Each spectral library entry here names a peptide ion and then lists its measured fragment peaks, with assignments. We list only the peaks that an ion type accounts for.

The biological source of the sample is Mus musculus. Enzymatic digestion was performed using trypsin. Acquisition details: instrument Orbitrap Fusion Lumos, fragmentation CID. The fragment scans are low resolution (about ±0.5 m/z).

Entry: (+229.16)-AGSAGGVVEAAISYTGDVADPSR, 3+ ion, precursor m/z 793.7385
<peaks>
pic 359.18 intensité 31 "y3"
pic 360.04 intensité 2 "y3 M+1"
pic 474.25 intensité 42 "y4"
pic 475.31 intensité 3 "y4 M+1"
pic 514.80 intensité 9 "b10²⁺"
pic 545.21 intensité 16 "y5"
pic 550.34 intensité 20 "b11²⁺"
pic 606.90 intensité 20 "b12²⁺"
pic 641.22 intensité 10 "y12²⁺ or b13-H2O²⁺"
pic 644.28 intensité 3 "y6"
pic 650.39 intensité 15 "b13²⁺"
pic 722.89 intensité 20 "b14-H2O²⁺"
pic 729.37 intensité 6 "b7"
pic 759.21 intensité 5 "y7"
pic 760.30 intensité 2 "y7 M+1"
pic 782.39 intensité 34 "b15²⁺"
pic 816.27 intensité 18 "y8"
pic 817.38 intensité 4 "y8 M+1"
pic 828.40 intensité 5 "b8"
pic 868.27 intensité 9 "b17²⁺"
pic 903.82 intensité 2 "y18²⁺"
pic 917.92 intensité 55 "b18²⁺"
pic 953.48 intensité 100 "b19²⁺"
pic 957.42 intensité 3 "b9"
pic 1028.43 intensité 3 "b10"
pic 1062.47 intensité 2 "y10-H2O"
pic 1080.43 intensité 12 "y10"
pic 1099.51 intensité 9 "b11"
pic 1100.40 intensité 2 "b11 M+1"
pic 1167.58 intensité 9 "y11"
pic 1212.68 intensité 23 "b12"
pic 1299.65 intensité 3 "b13"
pic 1462.85 intensité 3 "b14"
</peaks>
Confidence: 0.99